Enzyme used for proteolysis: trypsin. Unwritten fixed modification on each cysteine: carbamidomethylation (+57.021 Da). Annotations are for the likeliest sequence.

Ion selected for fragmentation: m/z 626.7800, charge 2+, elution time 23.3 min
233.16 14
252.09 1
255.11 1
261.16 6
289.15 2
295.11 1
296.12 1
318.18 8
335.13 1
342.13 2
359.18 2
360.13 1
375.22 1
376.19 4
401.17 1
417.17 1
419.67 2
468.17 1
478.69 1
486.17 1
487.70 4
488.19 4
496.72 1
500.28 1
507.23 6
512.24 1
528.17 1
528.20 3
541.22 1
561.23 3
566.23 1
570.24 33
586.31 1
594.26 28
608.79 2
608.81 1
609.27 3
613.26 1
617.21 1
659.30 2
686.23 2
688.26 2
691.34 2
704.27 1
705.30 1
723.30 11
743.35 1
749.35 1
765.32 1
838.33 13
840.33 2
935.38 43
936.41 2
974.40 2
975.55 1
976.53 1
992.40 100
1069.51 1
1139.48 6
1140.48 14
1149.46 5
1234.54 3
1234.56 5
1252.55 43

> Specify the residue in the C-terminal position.
The residue is arginine (R).

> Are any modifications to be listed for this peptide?
No, nothing to report.

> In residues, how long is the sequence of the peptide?
A total of 11 residues.

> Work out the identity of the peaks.
- 376.19: y3+ +SNR
- 507.23: y4+ +M
- 594.26: y5+ +S
- 723.30: y6+ +E
- 838.33: y7+ +D
- 419.67: y7++
- 935.38: y8+ +P
- 992.40: y9+ +G
- 1139.48: y10+ +F
- 570.24: y10++
- 261.16: b2+ +IF
- 318.18: b3+ +G
- 659.30: b6+ +PDE
- 974.40: y9-H2O+
- 487.70: y9-H2O++
- 488.19: y9-NH3++
- 561.23: y10-H2O++
- 512.24: b5-H2O+
- 233.16: a2+
- 1252.55: precursor+
- 417.17: FGPD internal

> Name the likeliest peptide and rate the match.
IFGPDESMSNR (confidence 99%)

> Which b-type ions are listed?
b2, b3 and b6.

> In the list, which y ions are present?
y3, y4, y5, y6, y7, y8, y9 and y10.

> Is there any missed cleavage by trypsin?
No site was missed.